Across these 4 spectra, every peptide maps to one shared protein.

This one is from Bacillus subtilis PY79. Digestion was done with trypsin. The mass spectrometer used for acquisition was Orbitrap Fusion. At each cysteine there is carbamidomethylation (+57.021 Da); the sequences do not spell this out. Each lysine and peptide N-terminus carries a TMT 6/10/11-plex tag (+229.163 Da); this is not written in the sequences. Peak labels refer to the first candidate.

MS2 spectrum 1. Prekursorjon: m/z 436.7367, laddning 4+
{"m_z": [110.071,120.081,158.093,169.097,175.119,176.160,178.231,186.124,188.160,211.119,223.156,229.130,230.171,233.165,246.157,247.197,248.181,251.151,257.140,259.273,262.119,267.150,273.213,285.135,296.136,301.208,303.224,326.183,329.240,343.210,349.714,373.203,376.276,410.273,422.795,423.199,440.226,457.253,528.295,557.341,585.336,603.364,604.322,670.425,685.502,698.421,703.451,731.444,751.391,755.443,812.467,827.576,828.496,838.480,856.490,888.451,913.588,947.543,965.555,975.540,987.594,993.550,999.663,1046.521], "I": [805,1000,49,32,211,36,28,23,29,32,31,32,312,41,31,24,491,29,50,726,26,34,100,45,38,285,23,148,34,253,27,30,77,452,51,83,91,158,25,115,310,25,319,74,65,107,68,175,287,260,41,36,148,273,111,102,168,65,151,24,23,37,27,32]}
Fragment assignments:
175.12: y1+
246.16: y2+
343.21: y3+
457.25: y4+
229.13: y4++
604.32: y5+
751.39: y6+
888.45: y7+
1046.52: y9+
301.21: b1+
585.34: b3+
698.42: b4+
349.71: b4++
755.44: b5+
856.49: b6+
993.55: b7+
158.09: y1-NH3+
326.18: y3-NH3+
440.23: y4-NH3+
838.48: b6-H2O+
975.54: b7-H2O+
273.21: a1+
410.27: a2+
557.34: a3+
670.43: a4+
828.50: a6+
965.56: a7+
169.10: internal PA
257.14: internal HF-CO
262.12: internal FN
285.14: internal HF
296.14: internal GTH
110.07: imm H
120.08: imm F
230.17: intact tag
Likeliest peptide: AHFLGTHFFNPAR - very strong

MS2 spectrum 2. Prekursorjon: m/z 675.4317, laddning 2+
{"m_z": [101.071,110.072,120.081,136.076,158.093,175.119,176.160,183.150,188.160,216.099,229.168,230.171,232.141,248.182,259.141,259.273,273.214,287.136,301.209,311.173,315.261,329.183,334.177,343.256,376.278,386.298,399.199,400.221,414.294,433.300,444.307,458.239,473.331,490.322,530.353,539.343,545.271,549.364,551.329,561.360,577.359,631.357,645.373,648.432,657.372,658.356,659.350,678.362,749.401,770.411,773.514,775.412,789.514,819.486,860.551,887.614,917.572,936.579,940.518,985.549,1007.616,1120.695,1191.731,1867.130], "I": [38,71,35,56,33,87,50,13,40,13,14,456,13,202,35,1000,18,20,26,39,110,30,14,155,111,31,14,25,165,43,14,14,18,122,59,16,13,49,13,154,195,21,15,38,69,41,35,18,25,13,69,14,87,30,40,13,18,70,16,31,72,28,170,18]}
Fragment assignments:
376.28: y1+
433.30: y2+
490.32: y3+
561.36: y4+
773.51: y6+
936.58: y7+
1007.62: y8+
343.26: b1+
414.29: b2+
577.36: b3+
789.51: b5+
860.55: b6+
917.57: b7+
315.26: a1+
386.30: a2+
549.36: a3+
334.18: internal AYV
136.08: imm Y
230.17: intact tag
Likeliest peptide: LAYVIAGGK - very strong

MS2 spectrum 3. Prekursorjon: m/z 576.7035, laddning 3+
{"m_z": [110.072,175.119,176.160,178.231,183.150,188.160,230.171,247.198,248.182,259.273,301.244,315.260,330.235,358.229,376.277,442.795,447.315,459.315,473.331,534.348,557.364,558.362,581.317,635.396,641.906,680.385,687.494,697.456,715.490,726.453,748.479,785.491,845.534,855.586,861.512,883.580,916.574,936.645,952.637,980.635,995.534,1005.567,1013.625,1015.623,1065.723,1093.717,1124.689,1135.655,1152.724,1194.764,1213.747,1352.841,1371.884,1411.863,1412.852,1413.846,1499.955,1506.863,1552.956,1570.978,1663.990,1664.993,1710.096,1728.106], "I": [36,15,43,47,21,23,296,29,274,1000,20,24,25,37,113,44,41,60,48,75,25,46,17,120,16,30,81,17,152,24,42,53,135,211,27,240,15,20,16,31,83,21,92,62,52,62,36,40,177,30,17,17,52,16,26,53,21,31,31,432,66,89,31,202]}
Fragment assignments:
376.28: y1+
447.32: y2+
534.35: y3+
635.40: y4+
748.48: y5+
845.53: y6+
916.57: y7+
1013.63: y8+
358.23: b1+
715.49: b2+
883.58: b4+
980.64: b5+
1093.72: b6+
1194.76: b7+
1352.84: b9+
330.24: a1+
687.49: a2+
855.59: a4+
952.64: a5+
1065.72: a6+
1728.11: parent+
230.17: intact tag
Likeliest peptide: QKPAPLTSAK - very strong

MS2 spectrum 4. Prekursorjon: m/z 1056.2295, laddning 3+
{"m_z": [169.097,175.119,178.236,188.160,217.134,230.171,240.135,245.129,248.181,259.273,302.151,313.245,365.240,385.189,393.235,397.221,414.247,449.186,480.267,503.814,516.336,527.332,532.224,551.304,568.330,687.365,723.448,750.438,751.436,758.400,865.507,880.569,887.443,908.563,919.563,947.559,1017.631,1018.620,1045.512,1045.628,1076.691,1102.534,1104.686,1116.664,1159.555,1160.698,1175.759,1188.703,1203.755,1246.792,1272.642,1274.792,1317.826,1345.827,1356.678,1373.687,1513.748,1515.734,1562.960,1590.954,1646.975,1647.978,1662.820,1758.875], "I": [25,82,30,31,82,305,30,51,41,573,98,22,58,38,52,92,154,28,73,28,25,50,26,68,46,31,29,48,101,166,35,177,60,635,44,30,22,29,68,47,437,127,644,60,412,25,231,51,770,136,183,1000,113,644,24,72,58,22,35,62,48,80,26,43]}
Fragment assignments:
175.12: y1+
414.25: y4+
527.33: y5+
687.37: y6+
758.40: y7+
887.44: y8+
1045.51: y10+
1102.53: y11+
1159.56: y12+
1272.64: y13+
1373.69: y14+
393.24: b1+
480.27: b2+
551.30: b3+
908.56: b4+
1104.69: b6+
1203.76: b7+
1274.79: b8+
1345.83: b9+
1646.98: b12+
397.22: y4-NH3+
1513.75: y16-CH4SO+
365.24: a1+
880.57: a4+
1076.69: a6+
1175.76: a7+
1246.79: a8+
1317.83: a9+
169.10: internal AP
217.13: internal PF-CO
240.14: internal AAP
245.13: internal PF
302.15: internal PFG
449.19: internal PFGM[Oxidation]
516.34: internal SAK
230.17: intact tag
1647.98: b12+ 13C
Likeliest peptide: YSAKPVVAAPFGM[Oxidation]TLGGGTEACLPAAR - very strong

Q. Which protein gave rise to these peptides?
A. Probable 3-hydroxyacyl-CoA dehydrogenase (fadN, O32178).

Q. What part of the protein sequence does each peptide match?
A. QKPAPLTSAK (72-81), AHFLGTHFFNPAR (154-166), YSAKPVVAAPFGMTLGGGTEACLPAAR (570-596), LAYVIAGGK (736-744).

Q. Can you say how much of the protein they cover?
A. 59 out of 789 residues (7%).